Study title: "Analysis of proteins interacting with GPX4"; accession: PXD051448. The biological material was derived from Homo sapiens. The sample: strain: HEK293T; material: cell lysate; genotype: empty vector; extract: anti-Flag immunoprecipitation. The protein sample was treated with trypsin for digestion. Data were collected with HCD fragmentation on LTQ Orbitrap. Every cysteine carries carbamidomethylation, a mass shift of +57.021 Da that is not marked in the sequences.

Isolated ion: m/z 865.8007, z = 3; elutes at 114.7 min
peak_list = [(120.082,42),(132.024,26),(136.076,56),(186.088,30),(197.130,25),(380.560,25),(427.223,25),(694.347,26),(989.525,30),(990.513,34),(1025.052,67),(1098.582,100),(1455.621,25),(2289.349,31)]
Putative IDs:
  GQTLFAGYTDNLVRVWQVTIGTR	weak, 60%
Precursor neutral mass: 2594.380 Da
Fragment matches: y19^2 at 1098.582 | b18^2 at 1025.052 | imm(Y) at 136.076 | imm(F) at 120.082 | y17^2 at 989.525 | b2 at 186.088